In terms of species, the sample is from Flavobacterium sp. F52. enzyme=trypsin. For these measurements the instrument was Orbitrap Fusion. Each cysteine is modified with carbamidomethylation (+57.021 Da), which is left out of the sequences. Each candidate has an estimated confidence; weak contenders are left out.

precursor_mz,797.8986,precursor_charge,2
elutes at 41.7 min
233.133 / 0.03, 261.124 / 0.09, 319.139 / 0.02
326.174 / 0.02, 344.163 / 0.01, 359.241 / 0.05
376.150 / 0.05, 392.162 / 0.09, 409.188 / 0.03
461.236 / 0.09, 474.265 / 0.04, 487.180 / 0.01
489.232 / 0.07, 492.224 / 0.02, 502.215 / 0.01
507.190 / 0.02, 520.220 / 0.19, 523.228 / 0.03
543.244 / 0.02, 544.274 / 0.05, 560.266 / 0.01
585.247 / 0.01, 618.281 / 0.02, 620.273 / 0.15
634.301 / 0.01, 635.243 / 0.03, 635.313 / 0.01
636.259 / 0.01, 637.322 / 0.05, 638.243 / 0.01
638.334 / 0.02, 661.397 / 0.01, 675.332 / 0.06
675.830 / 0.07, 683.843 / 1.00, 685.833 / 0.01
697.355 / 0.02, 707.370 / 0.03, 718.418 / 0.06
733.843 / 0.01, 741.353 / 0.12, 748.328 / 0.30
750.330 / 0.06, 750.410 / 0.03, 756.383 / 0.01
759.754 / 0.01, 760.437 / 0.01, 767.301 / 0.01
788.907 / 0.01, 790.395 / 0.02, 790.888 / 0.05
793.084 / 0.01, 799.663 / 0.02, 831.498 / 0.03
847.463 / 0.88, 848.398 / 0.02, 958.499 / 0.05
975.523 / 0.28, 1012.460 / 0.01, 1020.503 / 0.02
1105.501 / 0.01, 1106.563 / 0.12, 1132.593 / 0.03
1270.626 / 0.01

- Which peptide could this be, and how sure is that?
  1. LDPYMQPLYDALR [0.99]

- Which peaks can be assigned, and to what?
  261.124 -> internal PY, 326.174 -> b3, 359.241 -> y3, 376.150 -> internal DPY, 392.162 -> internal PYM, 461.236 -> a4, 474.265 -> y4, 489.232 -> b4, 507.190 -> internal DPYM, 520.220 -> internal PYMQ, 560.266 -> internal PLYDA, 620.273 -> b5, 635.313 -> y10 2+, 637.322 -> y5, 675.332 -> y11-NH3 2+, 675.830 -> y11-NH3 2+ isotope, 683.843 -> y11 2+, 741.353 -> y12 2+, 748.328 -> b6, 750.410 -> y6, 847.463 -> y7, 958.499 -> y8-NH3, 975.523 -> y8, 1106.563 -> y9

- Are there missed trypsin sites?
  There are none.

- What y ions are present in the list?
  y3, y4, y5, y6, y7, y8, y9, y10, y11 and y12.

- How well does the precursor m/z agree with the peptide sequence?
  Theoretical m/z 797.9003; mass error -2.2 ppm.

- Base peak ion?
  That's y11 2+ at m/z 683.843, in other words the last 11 residues (PYMQPLYDALR), charge 2+.